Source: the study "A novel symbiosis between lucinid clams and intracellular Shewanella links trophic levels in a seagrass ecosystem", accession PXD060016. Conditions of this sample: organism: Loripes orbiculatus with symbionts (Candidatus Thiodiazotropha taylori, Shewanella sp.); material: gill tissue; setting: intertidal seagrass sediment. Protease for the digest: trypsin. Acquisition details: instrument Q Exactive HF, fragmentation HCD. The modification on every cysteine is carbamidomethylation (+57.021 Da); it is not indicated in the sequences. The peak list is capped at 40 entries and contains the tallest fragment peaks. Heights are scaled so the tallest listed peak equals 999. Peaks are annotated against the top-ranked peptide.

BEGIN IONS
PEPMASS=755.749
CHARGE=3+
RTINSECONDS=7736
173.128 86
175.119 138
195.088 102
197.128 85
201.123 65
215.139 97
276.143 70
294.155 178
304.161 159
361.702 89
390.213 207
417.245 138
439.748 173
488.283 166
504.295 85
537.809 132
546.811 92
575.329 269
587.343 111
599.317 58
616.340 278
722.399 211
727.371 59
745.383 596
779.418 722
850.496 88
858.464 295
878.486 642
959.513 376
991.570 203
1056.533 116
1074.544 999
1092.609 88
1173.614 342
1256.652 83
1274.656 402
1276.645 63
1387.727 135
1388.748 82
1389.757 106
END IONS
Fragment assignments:
y1	175.119
y2	304.161
y3	417.245
y4	488.283
y5	616.340
y6	745.383
y7	858.464
y8	959.513
y9	1074.544
y10	1173.614
y11	1274.656
b2	195.088
b3	294.155
b5	504.295
b6	575.329
b7	722.399
b7²⁺	361.702
b8	779.418
b8²⁺	390.213
b9	878.486
b9²⁺	439.748
b10	991.570
b11	1092.609
b11²⁺	546.811
y5-NH3	599.317
y6-H2O	727.371
y9-H2O	1056.533
y11-H2O	1256.652
b3-H2O	276.143
b11-H2O²⁺	537.809
b12-H2O²⁺	587.343
b14-H2O	1389.757
a9	850.496
internal-TV-CO	173.128
internal-VP	197.128
internal-TV	201.123
internal-LT	215.139
Peptide candidates:
  HGVPIAFGVLTVDTIEQAIER	99%
Elemental formula: C102H165N27O31
Monoisotopic mass: 2264.2165 Da
Matched intensity: 97%
Bond coverage: 18 of 20
Order not shown by the fragments: H1-G2, P4-I5